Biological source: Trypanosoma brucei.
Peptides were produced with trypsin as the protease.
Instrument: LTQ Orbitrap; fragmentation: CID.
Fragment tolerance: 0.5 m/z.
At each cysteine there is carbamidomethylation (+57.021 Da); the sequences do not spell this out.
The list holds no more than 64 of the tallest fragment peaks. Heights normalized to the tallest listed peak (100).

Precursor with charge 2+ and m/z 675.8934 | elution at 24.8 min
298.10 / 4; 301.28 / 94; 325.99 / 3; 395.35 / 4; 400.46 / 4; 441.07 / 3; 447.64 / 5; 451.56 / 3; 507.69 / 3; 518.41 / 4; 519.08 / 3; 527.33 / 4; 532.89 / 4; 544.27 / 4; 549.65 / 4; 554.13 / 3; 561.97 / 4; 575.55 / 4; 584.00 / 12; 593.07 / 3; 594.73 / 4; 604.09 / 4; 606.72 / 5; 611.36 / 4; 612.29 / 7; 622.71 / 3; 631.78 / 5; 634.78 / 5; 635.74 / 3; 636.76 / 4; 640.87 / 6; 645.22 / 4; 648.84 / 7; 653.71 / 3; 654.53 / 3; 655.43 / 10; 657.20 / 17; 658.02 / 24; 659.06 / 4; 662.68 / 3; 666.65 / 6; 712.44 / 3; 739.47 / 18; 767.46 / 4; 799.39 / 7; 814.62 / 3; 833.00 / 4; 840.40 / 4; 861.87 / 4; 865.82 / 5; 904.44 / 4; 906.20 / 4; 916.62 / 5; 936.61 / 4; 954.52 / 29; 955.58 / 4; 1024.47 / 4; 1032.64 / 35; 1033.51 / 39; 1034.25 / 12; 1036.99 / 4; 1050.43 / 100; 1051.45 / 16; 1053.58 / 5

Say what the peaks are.
301.28 y(3)+, 400.46 y(4)+, 739.47 y(7)+, 840.40 y(8)+, 954.52 y(9)+, 1053.58 y(10)+, 584.00 y(11)++, 298.10 b(3)+, 612.29 b(6)+, 1050.43 b(10)+, 1032.64 b(10)-H2O+, 1033.51 b(10)-NH3+, 955.58 y(9)+ isotope, 1051.45 b(10)+ isotope

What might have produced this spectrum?
AILVNTPQNVPGK
Est. probability: 0.99

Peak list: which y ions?
y3, y4, y7, y8, y9, y10 and y11.

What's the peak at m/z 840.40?
m/z 840.40 corresponds to y(8)+, i.e. the last 8 residues (TPQNVPGK), charge 1+.

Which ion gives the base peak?
m/z: 1050.43 | Ion: b(10)+ | Description: the first 10 residues (AILVNTPQNV), charge 1+

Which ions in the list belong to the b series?
b3, b6 and b10.